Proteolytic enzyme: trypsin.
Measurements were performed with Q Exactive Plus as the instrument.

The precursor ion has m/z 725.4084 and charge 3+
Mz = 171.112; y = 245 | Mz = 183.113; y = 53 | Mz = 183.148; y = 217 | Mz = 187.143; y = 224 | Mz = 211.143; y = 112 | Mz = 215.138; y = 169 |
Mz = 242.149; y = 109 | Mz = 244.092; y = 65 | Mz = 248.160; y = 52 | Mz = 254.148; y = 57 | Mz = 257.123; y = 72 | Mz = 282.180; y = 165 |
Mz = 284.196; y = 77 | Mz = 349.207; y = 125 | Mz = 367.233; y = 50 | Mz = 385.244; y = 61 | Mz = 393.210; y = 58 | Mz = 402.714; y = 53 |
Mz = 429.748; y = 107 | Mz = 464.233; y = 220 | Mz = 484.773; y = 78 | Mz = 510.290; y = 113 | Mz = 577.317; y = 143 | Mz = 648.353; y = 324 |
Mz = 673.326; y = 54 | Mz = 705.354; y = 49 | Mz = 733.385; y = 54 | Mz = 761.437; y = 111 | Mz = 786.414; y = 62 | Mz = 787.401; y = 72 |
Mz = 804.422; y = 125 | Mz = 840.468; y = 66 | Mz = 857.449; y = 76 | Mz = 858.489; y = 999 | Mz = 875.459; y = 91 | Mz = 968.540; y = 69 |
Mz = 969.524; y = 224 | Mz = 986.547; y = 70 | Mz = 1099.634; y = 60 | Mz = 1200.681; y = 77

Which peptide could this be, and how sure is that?
VALTYANAAVTLQPIAIDTTK
Estimated confidence: high, 99%

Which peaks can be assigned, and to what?
y8 = 858.49 | y6 = 648.35 | b2 = 171.11 | y9-NH3 = 969.52 | LT-CO internal = 187.14 | y4 = 464.23 | PI-CO internal = 183.15 | LT internal = 215.14 | PIA internal = 282.18 | y5 = 577.32 | b8 = 804.42 | y3 = 349.21 | PIAID internal = 510.29 | PI internal = 211.14 | y7 = 761.44 | LQ internal = 242.15 | y8²⁺ = 429.75 | b9 = 875.46 | y9-H2O²⁺ = 484.77 | y11 = 1200.68 | b3 = 284.20 | b9-H2O = 857.45 | ANA internal = 257.12 | b8-NH3 = 787.40 | y9 = 986.55 | y9-H2O = 968.54 | b8-H2O = 786.41 | b4 = 385.24 | y10 = 1099.63 | b7 = 733.39 | y2 = 248.16 | b4-H2O = 367.23

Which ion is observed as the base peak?
That peak, m/z 858.489, is y8: the last 8 residues (PIAIDTTK), charge 1+.

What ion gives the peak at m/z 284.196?
Ion: b3. m/z: 284.196. Corresponds to the first 3 residues (VAL), charge 1+.

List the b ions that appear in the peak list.
b2, b3, b4, b7, b8 and b9.

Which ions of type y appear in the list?
y2, y3, y4, y5, y6, y7, y8, y9, y10 and y11.